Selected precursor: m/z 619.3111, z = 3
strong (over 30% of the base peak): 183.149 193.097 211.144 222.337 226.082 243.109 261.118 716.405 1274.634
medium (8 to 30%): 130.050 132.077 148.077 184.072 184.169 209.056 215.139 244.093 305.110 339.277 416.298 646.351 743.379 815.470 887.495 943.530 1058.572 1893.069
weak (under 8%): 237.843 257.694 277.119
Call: [Acetyl]-SNQPLTDDQVGNELRK (confidence 99%)
Monoisotopic mass: 1854.9072 Da
Precursor error: +2.3 ppm
Protein: Vacuolar ATP synthase subunit E (BJF96_g3762, A0A2J8EQU3)
Residues: 2-17
Species: Verticillium dahliae
Neutral mass: 1854.911 Da
Order taken from the database: Q3-L5, T6-D8, G11-E13, L14-K16
Fragment matches:
130.05 b1
183.15 internal PL-CO
211.14 internal PL
215.14 internal LT
226.08 b2-H2O
243.11 internal NQ
244.09 b2
416.30 y3
716.41 y6
815.47 y7
943.53 y8
1274.63 y11

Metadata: Organism: Verticillium dahliae JR2. Recorded for this sample: strain: JR2; material: mycelium; medium: potato dextrose medium; time: 5 days growth; extract: GFP-Trap pull-down eluate. Protease for the digest: trypsin. The peptides were measured on Q Exactive HF. Multiply charged fragments may be listed at their singly charged m/z, since the data were charge-deconvoluted.